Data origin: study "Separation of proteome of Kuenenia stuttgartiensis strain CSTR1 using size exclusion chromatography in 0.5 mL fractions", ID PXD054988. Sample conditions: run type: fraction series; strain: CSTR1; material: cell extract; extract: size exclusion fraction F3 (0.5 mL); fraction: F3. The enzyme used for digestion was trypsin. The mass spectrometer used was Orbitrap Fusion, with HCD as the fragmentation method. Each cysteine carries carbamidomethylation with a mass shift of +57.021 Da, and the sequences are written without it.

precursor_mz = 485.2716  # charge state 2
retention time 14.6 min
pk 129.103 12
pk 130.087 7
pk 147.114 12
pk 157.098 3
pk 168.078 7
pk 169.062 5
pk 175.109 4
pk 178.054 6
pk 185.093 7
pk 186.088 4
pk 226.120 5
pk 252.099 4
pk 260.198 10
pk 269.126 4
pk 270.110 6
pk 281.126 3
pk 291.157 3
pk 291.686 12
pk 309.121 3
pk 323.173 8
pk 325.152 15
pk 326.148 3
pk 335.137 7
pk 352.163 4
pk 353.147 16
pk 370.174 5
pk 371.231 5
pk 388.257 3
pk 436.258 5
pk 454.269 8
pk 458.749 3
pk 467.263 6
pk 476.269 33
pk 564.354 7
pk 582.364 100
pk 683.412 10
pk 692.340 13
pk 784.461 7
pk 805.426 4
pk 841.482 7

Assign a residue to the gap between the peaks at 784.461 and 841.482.
Observed 57.021, residue mass 57.021, matched to glycine (G).

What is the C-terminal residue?
Lysine, K.

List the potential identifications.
{"QGTTPPQLK": "secure, 99%"}

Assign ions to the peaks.
129.103 y1-H2O | 130.087 y1-NH3 | 147.114 y1 | 168.078 b2-H2O | 169.062 b2-NH3 | 186.088 b2 | 226.120 internal PQ | 260.198 y2 | 269.126 b3-H2O | 270.110 b3-NH3 | 291.686 y5^2 | 323.173 internal PPQ | 370.174 b4-H2O | 371.231 y3-NH3 | 388.257 y3 | 436.258 internal PPQL | 476.269 parent-H2O^2 | 582.364 y5 | 683.412 y6 | 692.340 b7-H2O | 784.461 y7 | 805.426 b8-H2O | 841.482 y8

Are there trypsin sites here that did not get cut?
Zero missed sites.

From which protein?
S-layer protein (KsCSTR_09970, A0A6G7GLF5, Kuenenia stuttgartiensis), residues 983 to 991.

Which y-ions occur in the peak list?
y1, y2, y3, y5, y6, y7 and y8.

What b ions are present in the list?
b2.